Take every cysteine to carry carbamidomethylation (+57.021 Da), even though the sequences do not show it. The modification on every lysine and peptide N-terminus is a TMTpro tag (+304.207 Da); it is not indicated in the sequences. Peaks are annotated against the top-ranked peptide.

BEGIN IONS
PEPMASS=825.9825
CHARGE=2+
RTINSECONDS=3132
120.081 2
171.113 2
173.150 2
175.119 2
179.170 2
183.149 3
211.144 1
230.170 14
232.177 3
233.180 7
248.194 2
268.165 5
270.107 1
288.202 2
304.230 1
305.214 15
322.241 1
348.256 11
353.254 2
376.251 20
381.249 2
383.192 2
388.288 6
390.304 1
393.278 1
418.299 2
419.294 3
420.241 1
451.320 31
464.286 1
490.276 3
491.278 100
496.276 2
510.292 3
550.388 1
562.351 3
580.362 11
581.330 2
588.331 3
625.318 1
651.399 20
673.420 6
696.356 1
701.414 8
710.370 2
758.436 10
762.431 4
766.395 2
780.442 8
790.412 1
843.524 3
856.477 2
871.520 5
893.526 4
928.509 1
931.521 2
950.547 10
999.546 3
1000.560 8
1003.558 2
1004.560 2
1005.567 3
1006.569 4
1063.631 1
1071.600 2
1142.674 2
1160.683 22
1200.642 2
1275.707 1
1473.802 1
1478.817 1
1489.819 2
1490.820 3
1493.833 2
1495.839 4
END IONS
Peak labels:
y1 451.320
y2 580.362
y3 651.399
y4 780.442
y5 893.526
y6 950.547
y7 1063.631
y8 1160.683
y9 1275.707
b1 376.251
b2 491.278
b3 588.331
b4 701.414
b5 758.436
b6 871.520
b7 1000.560
b8 1071.600
b9 1200.642
y2-H2O 562.351
y4-H2O 762.431
y8-H2O 1142.674
a1 348.256
a4 673.420
a6 843.524
internal-LG 171.113
internal-PL-CO 183.149
internal-PL 211.144
internal-PLG 268.165
internal-PLGL 381.249
internal-DPLG 383.192
internal-PLGLE 510.292
internal-PLGLEA 581.330
cleaved tag 305.214
Possible sequences:
1. ADPLGLEAEK, probability 99%
Modifications: only the fixed ones
Molecular formula: C61[13C]14H125N13[15N]4O23
Explained intensity: 76%
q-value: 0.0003
Residues whose order the peaks leave open: none

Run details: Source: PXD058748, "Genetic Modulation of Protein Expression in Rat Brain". Source species: Rattus norvegicus. The sample: material: whole brain. For digestion, trypsin was used. Precursors were fragmented using HCD; instrument: Orbitrap Fusion.